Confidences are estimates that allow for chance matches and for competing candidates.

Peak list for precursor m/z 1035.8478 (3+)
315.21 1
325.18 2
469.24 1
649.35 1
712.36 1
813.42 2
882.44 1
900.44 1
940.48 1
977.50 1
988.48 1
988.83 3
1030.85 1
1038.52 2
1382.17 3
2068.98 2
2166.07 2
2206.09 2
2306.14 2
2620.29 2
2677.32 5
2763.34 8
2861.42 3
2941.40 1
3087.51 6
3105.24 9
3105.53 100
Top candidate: AATVSGPQSTPHLYGPPQYNVQYSGSATVK, probability 60%; none of these, probability 40%
Measured neutral mass: 3104.522 Da
Ions assigned:
325.18  y(7)^2+
469.24  b(6)-H2O
649.35  y(7)
712.36  b(8)
882.44  b(10)-H2O
900.44  b(10)
940.48  y(9)
977.50  y(18)-H2O^2+
988.48  y(28)^3+
1382.17  y(26)^2+
2166.07  b(21)
2206.09  y(20)
2763.34  y(26)
2941.40  b(29)-H2O
3105.53  precursor

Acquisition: organism=Mus musculus. Sample conditions: material: bone marrow myeloma cells; treatment: immunoprecipitation with anti-YBX1 antibody; extract: YBX1 immunoprecipitate, in-gel trypsin digest. The sample was digested using trypsin. The fragmentation method was CID, and the measurements were made on Q Exactive HF.